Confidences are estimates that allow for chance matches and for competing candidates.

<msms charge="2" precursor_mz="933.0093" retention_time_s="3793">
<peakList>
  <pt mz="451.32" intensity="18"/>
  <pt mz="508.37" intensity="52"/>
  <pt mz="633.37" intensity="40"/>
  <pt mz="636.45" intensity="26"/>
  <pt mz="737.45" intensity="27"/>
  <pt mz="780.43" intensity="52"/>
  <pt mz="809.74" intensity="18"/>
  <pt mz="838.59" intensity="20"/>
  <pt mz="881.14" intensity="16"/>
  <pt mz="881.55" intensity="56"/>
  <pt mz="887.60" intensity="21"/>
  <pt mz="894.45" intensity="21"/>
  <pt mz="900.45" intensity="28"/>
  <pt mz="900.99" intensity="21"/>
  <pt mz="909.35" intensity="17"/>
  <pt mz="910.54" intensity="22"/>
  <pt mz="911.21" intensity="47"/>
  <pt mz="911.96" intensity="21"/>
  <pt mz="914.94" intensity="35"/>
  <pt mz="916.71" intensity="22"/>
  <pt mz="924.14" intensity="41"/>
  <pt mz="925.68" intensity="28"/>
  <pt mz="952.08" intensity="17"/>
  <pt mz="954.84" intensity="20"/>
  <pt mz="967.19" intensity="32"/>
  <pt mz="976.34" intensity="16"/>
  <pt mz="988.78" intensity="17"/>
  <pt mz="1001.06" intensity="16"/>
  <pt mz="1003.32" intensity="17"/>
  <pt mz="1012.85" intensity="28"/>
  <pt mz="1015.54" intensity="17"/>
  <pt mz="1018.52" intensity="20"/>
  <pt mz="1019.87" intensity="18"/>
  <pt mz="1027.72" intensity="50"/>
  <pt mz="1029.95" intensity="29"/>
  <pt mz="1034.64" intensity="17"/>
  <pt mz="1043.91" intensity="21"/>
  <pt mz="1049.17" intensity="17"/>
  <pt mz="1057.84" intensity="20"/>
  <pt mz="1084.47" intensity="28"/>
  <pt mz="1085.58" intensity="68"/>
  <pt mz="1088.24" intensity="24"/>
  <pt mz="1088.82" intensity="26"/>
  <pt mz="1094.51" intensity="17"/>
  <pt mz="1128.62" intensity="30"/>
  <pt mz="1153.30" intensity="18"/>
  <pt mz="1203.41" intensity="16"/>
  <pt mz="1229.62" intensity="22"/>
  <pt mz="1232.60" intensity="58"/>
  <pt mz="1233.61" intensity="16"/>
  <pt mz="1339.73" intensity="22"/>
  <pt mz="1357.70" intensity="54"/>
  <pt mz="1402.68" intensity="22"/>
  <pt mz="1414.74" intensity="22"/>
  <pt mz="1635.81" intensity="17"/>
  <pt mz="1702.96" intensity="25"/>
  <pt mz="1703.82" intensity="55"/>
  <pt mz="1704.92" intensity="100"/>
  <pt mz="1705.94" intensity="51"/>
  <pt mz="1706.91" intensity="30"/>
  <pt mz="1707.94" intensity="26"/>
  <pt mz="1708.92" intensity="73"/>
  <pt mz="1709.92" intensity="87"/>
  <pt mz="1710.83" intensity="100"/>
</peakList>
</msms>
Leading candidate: (+304.21)-GTGLFC(+57.02)STTQGK(+304.21)
Confidence: very strong, 99%
Not ruled out: -
Molecular formula: C68[13C]14H135N17[15N]4O25S
Calculated monoisotopic mass: 1864.0010 Da
Precursor error: +1.6 ppm
Matched intensity: 31%
Bond coverage: 9 of 11
Residues whose order the peaks leave open: G1-T2, G3-L4
Matched peaks:
m/z 451.32: y1
m/z 508.37: y2
m/z 633.37: b4
m/z 636.45: y3
m/z 737.45: y4
m/z 780.43: b5
m/z 838.59: y5
m/z 924.14: precursor-H2O(2+)
m/z 925.68: y6
m/z 1085.58: y7
m/z 1128.62: b8
m/z 1229.62: b9
m/z 1232.60: y8
m/z 1233.61: y8 13C
m/z 1339.73: b10-H2O
m/z 1357.70: b10
m/z 1402.68: y10
m/z 1414.74: b11

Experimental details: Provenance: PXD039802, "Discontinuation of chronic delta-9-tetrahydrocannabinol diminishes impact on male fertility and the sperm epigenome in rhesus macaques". Organism: Macaca mulatta. Seminal fluid proteins digested on S-Trap micro with trypsin, labelled with TMTpro 18-plex in two plexes with pooled references; 2D reversed-phase fractionation (20 fractions), 140-min LC, Orbitrap Fusion SPS-MS3. Sample conditions: run type: fraction series; material: seminal fluid; mixed conditions: pre-THC, moderate THC, heavy THC and post-discontinuation samples plus pooled reference. Digestion enzyme: trypsin. Run on Orbitrap Fusion. Fragment masses are of low resolution, good to about 0.5 m/z.